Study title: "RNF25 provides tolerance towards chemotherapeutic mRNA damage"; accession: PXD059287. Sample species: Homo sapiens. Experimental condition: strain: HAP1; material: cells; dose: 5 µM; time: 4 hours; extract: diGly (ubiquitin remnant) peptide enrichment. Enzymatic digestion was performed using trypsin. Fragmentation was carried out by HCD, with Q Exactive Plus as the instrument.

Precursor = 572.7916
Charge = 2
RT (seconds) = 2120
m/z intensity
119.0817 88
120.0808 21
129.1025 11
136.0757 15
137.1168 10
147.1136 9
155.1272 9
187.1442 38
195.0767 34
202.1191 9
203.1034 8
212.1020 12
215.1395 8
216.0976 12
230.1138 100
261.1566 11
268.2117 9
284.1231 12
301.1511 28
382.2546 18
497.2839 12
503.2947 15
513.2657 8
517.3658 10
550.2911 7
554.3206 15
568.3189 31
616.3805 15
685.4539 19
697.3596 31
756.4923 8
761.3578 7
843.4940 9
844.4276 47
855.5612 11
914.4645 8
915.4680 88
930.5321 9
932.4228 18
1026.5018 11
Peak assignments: 155.1272: y1, 268.2117: y2, 382.2546: y3, 497.2839: y4, 568.3189: y5, 697.3596: y6, 844.4276: y7, 915.4680: y8, 230.1138: b2, 301.1511: b3, 137.1168: y1-18, 1026.5018: y9-17, 513.2657: y9-18^2, 212.1020: b2-18, 284.1231: b3-17, 202.1191: a2, 120.0808: imm(F)
Candidates: {"TQAFEADNLK[Label:13C(6)15N(2)]": "99%"}
Molecular formula: C43[13C]6H77N11[15N]2O18 | Calculated monoisotopic mass: 1143.5652 Da | Bond coverage: 8 of 9 | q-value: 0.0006 | Protein: Rho-associated protein kinase 1 (ROCK1, Q13464) | Species: Homo sapiens | Neutral mass: 1143.569 Da | Stretches of unproven order: T1-Q2